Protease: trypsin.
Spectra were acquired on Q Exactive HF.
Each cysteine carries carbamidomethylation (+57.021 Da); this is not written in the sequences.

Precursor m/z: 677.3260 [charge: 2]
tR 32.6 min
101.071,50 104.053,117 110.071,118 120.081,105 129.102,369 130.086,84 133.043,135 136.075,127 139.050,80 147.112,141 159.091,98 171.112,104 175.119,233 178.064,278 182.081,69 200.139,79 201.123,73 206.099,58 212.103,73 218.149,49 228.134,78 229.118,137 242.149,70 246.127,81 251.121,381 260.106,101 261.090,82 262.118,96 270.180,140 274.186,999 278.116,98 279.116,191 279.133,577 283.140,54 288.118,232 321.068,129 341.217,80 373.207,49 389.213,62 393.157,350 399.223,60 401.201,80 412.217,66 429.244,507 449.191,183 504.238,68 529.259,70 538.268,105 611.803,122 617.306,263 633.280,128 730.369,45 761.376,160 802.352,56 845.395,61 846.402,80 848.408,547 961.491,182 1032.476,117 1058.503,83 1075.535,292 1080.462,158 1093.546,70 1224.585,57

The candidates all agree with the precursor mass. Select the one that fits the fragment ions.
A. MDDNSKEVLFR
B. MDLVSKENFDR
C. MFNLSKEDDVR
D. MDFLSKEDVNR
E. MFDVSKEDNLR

The peptide is MFNLSKEDDVR (C). Matched b and y ions by option: 3 for A, 2 for B, 14 for C, 2 for D and 5 for E.

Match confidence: 99%
Ions assigned: [(274.19, "y2"), (848.41, "y7"), (251.12, "a2"), (393.16, "b3"), (1075.54, "y9"), (175.12, "y1"), (279.12, "b2"), (961.49, "y8"), (761.38, "y6"), (1080.46, "b9"), (633.28, "y5"), (611.80, "y10^2"), (104.05, "Imm-M"), (538.27, "y9^2"), (120.08, "Imm-F"), (262.12, "internal FN"), (1058.50, "y9-NH3"), (200.14, "internal NL-CO"), (228.13, "internal NL"), (201.12, "internal LS"), (504.24, "y4"), (389.21, "y3")]